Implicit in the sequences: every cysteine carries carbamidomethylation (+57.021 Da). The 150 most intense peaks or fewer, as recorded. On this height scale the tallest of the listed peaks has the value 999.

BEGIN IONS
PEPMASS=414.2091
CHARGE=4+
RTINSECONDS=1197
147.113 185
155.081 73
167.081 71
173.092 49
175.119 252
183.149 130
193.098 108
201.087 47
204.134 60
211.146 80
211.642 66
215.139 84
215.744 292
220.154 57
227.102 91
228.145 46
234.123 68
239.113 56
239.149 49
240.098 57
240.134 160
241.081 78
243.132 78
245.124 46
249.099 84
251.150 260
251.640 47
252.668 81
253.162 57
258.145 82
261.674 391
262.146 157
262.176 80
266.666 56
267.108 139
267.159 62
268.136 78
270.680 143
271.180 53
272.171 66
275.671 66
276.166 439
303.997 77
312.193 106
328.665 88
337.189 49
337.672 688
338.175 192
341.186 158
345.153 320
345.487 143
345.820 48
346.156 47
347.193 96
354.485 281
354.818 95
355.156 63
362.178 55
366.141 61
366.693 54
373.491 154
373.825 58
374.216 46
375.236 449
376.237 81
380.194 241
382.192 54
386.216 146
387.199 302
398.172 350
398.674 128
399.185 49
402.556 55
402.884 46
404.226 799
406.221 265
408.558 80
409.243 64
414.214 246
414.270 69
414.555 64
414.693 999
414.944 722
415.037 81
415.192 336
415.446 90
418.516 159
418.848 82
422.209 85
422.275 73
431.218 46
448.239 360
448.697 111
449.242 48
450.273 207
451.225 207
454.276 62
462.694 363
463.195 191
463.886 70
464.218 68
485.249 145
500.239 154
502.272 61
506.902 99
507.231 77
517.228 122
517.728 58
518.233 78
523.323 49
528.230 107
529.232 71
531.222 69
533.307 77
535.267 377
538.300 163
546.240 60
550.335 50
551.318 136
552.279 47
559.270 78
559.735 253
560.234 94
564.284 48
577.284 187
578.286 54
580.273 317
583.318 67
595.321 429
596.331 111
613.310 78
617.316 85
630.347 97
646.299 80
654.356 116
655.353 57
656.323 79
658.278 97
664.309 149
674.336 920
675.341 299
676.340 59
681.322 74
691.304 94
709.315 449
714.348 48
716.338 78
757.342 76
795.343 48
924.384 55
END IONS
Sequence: AREQQQQMAELHGK, probability 90%
Modifications: none | Calculated monoisotopic mass: 1652.8053 Da | Matched intensity: 4% | Backbone bonds with an ion: 8 of 13 | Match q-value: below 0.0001 | Protein match: Ribosome binding protein 1 (RRBP1, F1MDC1) | Position in protein: 1060-1073 | Protein's organism: Bos taurus | Measured neutral mass: 1652.807 Da | Stretches of unproven order: A1-R2, E3-Q4, Q6-M8, L11-H12
Annotated peaks:
y1: 147.113
y2: 204.134
b2: 228.145
b4-H2O^2: 234.123
b6-H2O^2: 362.178
y4: 454.276
b4: 485.249
y5: 583.318
b5: 613.310
y6: 654.356
y6+i: 655.353

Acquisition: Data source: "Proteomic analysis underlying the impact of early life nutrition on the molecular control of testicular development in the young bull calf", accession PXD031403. The origin of the sample is Bos taurus. Sample details: material: testes parenchyma. Peptides were generated by digestion with trypsin. Fragmentation was carried out by HCD, with Q Exactive as the instrument.